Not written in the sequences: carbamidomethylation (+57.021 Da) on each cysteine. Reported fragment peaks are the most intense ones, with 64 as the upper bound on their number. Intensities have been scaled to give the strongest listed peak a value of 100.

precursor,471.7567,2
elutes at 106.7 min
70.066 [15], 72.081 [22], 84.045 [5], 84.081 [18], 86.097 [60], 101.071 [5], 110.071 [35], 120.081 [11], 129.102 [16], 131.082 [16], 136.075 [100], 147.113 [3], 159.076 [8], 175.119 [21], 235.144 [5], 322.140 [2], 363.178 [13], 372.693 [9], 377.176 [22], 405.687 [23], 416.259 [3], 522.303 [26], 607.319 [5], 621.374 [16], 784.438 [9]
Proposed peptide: SAYVVFTR, probability 98%
Modified residues: none
Elemental formula: C44H67N11O12
Calculated monoisotopic mass: 941.4971 Da
Mass error: +1.9 ppm
Matched intensity: 49%
Backbone bonds with an ion: 4 of 7
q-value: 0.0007
From protein: Epimerase (PP_5529, A0A140FW83)
Order not shown by the fragments: S1-A2, V5-T7
Peak identities:
mz,ion
136.08,imm. Y
522.30,y_4
72.08,imm. V
175.12,y_1
131.08,a_2
621.37,y_5
120.08,imm. F
784.44,y_6
159.08,b_2
322.14,b_3

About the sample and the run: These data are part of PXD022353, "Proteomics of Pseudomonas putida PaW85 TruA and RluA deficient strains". The biological material was derived from Pseudomonas putida KT2440. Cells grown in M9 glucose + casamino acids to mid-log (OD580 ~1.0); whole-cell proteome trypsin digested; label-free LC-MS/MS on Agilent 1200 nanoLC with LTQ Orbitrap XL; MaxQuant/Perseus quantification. Sample details: strain: PaW85 (KT2440 isogenic); material: whole cells; genotype: rluA deletion; medium: M9 glucose + casamino acids; time: mid-log phase. Protein cleavage by trypsin. Analysis was carried out on LTQ Orbitrap XL.